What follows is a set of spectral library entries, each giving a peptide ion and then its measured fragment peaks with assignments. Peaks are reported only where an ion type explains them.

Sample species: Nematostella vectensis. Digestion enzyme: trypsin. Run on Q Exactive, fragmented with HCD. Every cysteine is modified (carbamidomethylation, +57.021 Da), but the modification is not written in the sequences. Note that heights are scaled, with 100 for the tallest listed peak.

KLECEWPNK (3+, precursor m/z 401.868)
84.045 Th, 35 = imm. E-H2O
84.082 Th, 63 = imm. K-NH3
86.097 Th, 100 = imm. L/I
101.108 Th, 7 = a1
102.056 Th, 35 = imm. E
129.103 Th, 77 = y1-H2O
130.087 Th, 12 = y1-NH3
133.044 Th, 8 = imm. C(cam)
147.113 Th, 15 = y1
159.092 Th, 85 = imm. W
244.130 Th, 8 = y2-NH3
261.157 Th, 17 = y2
341.183 Th, 6 = y3-NH3
358.210 Th, 52 = y3
371.230 Th, 7 = b3
544.288 Th, 7 = y4
660.305 Th, 12 = b5
Conf.: high

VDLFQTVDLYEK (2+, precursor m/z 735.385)
120.081 Th, 96 = imm. F
129.103 Th, 48 = y1-H2O
130.087 Th, 11 = y1-NH3
136.076 Th, 28 = imm. Y
147.114 Th, 17 = y1
173.129 Th, 13 = int. TV-CO
187.108 Th, 26 = a2
201.124 Th, 49 = int. TV
215.104 Th, 70 = b2
229.119 Th, 48 = int. DL
233.166 Th, 43 = int. LF-CO
258.145 Th, 29 = y2-H2O
261.162 Th, 18 = int. LF
300.192 Th, 11 = a3
328.188 Th, 93 = b3
376.187 Th, 12 = int. DLF
439.220 Th, 35 = y3
489.246 Th, 12 = y8-H2O++
552.303 Th, 32 = y4
667.335 Th, 41 = y5
766.399 Th, 33 = y6
867.448 Th, 100 = y7
977.503 Th, 23 = y8-H2O
978.480 Th, 52 = y8-NH3
995.506 Th, 60 = y8
1142.578 Th, 65 = y9
Conf.: high

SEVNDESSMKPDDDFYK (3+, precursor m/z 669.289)
147.113 Th, 17 = y1
189.088 Th, 82 = a2
217.083 Th, 100 = b2
310.178 Th, 15 = y2
457.247 Th, 9 = y3
572.274 Th, 8 = y4
666.794 Th, 9 = y11++
687.299 Th, 7 = y5
731.316 Th, 8 = y12++
788.830 Th, 12 = y13++
837.342 Th, 7 = y14-NH3++
845.852 Th, 35 = y14++
895.385 Th, 29 = y15++
899.382 Th, 45 = y7
1027.475 Th, 10 = y8
Conf.: high

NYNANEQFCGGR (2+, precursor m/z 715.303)
102.056 Th, 5 = imm. E
136.076 Th, 48 = imm. Y
158.093 Th, 11 = y1-NH3
175.119 Th, 11 = y1
186.088 Th, 12 = int. NA
232.141 Th, 7 = y2
250.120 Th, 100 = a2
261.088 Th, 18 = b2-NH3
278.114 Th, 62 = b2
289.163 Th, 26 = y3
300.133 Th, 5 = int. NAN
375.132 Th, 16 = b3-NH3
392.157 Th, 20 = b3
446.165 Th, 4 = b4-NH3
449.194 Th, 34 = y4
463.193 Th, 14 = b4
560.211 Th, 4 = b5-NH3
596.263 Th, 40 = y5
706.299 Th, 5 = precursor-H2O++
724.321 Th, 33 = y6
835.349 Th, 6 = y7-H2O
853.365 Th, 26 = y7
950.390 Th, 8 = y8-NH3
967.408 Th, 55 = y8
1021.414 Th, 6 = y9-NH3
1038.445 Th, 49 = y9
1135.470 Th, 11 = y10-NH3
1152.489 Th, 58 = y10
Conf.: high

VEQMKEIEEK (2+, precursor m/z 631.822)
101.072 Th, 58 = imm. Q
102.056 Th, 34 = imm. E
129.103 Th, 100 = y1-H2O
130.087 Th, 30 = y1-NH3
147.113 Th, 68 = y1
201.124 Th, 89 = a2
229.119 Th, 83 = b2
240.099 Th, 10 = int. EQ-H2O
258.110 Th, 13 = int. EQ
258.146 Th, 59 = y2-H2O
260.107 Th, 5 = int. QM
260.144 Th, 4 = int. MK
276.156 Th, 64 = y2
357.178 Th, 64 = b3
387.190 Th, 18 = y3-H2O
405.201 Th, 19 = y3
488.222 Th, 4 = b4
508.760 Th, 53 = y8-H2O++
509.257 Th, 71 = y8-NH3++
517.765 Th, 36 = y8++
518.280 Th, 27 = y4
573.280 Th, 30 = y9-H2O++
582.286 Th, 50 = y9++
622.816 Th, 9 = precursor-H2O++
623.309 Th, 16 = precursor-NH3++
629.315 Th, 11 = y5-H2O
647.329 Th, 31 = y5
745.360 Th, 17 = b6
757.413 Th, 9 = y6-H2O
775.423 Th, 44 = y6
858.445 Th, 13 = b7
906.460 Th, 51 = y7
987.477 Th, 24 = b8
1016.499 Th, 5 = y8-H2O
1017.503 Th, 23 = y8-NH3
1034.522 Th, 42 = y8
1116.526 Th, 6 = b9
1163.562 Th, 10 = y9
Conf.: high